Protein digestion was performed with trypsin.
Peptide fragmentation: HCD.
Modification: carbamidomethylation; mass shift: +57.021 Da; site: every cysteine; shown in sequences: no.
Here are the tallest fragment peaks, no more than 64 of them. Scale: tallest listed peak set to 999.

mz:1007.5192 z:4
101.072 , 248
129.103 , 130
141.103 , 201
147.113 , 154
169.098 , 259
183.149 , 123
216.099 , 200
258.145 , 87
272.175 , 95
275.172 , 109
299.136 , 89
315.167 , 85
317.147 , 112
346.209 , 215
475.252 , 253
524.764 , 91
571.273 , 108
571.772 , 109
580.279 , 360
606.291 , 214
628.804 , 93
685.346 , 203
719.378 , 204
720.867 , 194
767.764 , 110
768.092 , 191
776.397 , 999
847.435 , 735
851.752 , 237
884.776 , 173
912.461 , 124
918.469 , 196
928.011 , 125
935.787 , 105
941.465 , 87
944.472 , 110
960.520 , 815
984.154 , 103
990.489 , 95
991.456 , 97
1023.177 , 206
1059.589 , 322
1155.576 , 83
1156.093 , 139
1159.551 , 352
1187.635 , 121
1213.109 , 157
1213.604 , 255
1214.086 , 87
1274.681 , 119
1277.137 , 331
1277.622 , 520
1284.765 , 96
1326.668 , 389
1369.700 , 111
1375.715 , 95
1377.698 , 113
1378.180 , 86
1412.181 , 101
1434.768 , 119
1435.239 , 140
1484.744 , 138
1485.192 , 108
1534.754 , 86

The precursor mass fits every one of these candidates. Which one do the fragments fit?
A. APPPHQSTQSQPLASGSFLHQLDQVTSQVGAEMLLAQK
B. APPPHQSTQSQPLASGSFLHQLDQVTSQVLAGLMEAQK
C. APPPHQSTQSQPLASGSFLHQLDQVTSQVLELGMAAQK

Best fit: B
Per candidate, the matched b and y ions number 26 for A, 31 for B and 27 for C.

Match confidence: confident, 99%
Fragment assignments: 101.07 (immonium Q); 129.10 (y_1-H2O); 141.10 (a_2); 147.11 (y_1); 169.10 (b_2); 216.10 (int QS); 258.15 (y_2-NH3); 275.17 (y_2); 299.14 (int QST-H2O); 315.17 (int SQV); 317.15 (int QST); 346.21 (y_3); 475.25 (y_4); 571.27 (b_11-H2O 2+); 571.77 (b_11-NH3 2+); 580.28 (b_11 2+); 606.29 (y_5); 628.80 (b_12 2+); 685.35 (b_13 2+); 719.38 (y_6); 720.87 (b_14 2+); 776.40 (y_7); 847.44 (y_8); 851.75 (b_24 3+); 884.78 (b_25 3+); 918.47 (b_26 3+); 944.47 (b_9); 960.52 (y_9); 1023.18 (b_29 3+); 1059.59 (y_10); 1155.58 (b_22 2+); 1159.55 (b_11); 1187.64 (y_11); 1213.11 (b_23 2+); 1213.60 (b_23 2+ 13C); 1274.68 (y_12); 1277.14 (b_24 2+); 1326.67 (b_25 2+); 1369.70 (b_13); 1375.72 (y_13); 1377.70 (y_26-NH3 2+); 1412.18 (b_27-NH3 2+); 1434.77 (y_27 2+); 1484.74 (b_28 2+)